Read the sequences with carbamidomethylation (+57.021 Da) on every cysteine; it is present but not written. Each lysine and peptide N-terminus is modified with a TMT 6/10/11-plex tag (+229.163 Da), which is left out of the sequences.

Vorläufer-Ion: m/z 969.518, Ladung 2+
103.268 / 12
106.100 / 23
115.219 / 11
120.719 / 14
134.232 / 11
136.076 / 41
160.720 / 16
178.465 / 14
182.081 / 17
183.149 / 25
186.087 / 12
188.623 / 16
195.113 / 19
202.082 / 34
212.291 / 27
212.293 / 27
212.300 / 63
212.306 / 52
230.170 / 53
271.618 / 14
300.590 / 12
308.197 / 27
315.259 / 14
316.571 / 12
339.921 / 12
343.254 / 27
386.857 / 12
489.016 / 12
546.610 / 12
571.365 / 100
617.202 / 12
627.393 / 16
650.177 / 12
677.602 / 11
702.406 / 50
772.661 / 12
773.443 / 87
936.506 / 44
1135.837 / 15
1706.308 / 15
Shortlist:
* LLDMAYPPIIQSGGAY (moderate, 75%)
What each peak is:
103.268 / 12 [n/a]
106.100 / 23 [n/a]
115.219 / 11 [n/a]
120.719 / 14 [n/a]
134.232 / 11 [n/a]
136.076 / 41 [immonium Y]
160.720 / 16 [n/a]
178.465 / 14 [n/a]
182.081 / 17 [y1]
183.149 / 25 [n/a]
186.087 / 12 [int GGA]
188.623 / 16 [n/a]
195.113 / 19 [n/a]
202.082 / 34 [int SGG]
212.291 / 27 [n/a]
212.293 / 27 [n/a]
212.300 / 63 [n/a]
212.306 / 52 [n/a]
230.170 / 53 [intact tag]
271.618 / 14 [n/a]
300.590 / 12 [n/a]
308.197 / 27 [int PPI]
315.259 / 14 [a1]
316.571 / 12 [n/a]
339.921 / 12 [n/a]
343.254 / 27 [b1]
386.857 / 12 [n/a]
489.016 / 12 [n/a]
546.610 / 12 [n/a]
571.365 / 100 [b3]
617.202 / 12 [n/a]
627.393 / 16 [n/a]
650.177 / 12 [n/a]
677.602 / 11 [n/a]
702.406 / 50 [b4]
772.661 / 12 [n/a]
773.443 / 87 [b5]
936.506 / 44 [b6]
1135.837 / 15 [n/a]
1706.308 / 15 [n/a]

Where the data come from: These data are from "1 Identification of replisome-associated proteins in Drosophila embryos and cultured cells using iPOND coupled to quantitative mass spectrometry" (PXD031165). Sample organism: Drosophila melanogaster. Sample conditions: material: whole embryos; time: 3-5 h after egg laying (post-MZT); extract: iPOND streptavidin pull-down of EdU-labelled nascent chromatin; multiplexed conditions: EdU pulse and thymidine chase replicates. The digest was prepared with trypsin. The fragmentation method was HCD.